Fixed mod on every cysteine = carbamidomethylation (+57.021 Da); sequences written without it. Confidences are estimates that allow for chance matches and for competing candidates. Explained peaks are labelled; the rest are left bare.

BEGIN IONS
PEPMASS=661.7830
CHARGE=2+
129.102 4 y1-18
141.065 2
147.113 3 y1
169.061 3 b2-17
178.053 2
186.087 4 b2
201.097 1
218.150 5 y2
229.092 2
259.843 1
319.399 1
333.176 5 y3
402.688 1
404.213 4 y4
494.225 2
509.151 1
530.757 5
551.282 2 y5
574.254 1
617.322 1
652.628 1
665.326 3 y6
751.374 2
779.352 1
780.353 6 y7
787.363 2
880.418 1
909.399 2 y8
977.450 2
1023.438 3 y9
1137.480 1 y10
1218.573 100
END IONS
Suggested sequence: ANNNEDNFAN[+0.9840]AK
Match confidence: 0.99
Mods: deamidation on N10 | Formula: C53H79N17O23 | Monoisotopic mass: 1321.5535 Da | Precursor error: -1.5 ppm | Matched intensity: 26% | Backbone bonds with an ion: 10 of 11 | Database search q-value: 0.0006 | Taxon: Flavobacterium johnsoniae | Precursor neutral mass: 1321.551 Da | Residues whose order the peaks leave open: A1-N2

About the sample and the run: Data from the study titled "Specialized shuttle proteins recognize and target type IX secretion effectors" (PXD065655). Source organism: Flavobacterium johnsoniae. Recorded for this sample: strain: CJ1827 (streptomycin-resistant derivative of ATCC 17061); material: cell lysate; medium: Casitone Yeast Extract (CYE); extract: anti-GFP co-immunoprecipitation after DSSO cross-linking. Enzyme: trypsin. The mass spectrometer was Q Exactive Plus. Where isotope peaks gave a fragment's charge, it was converted to its singly charged m/z.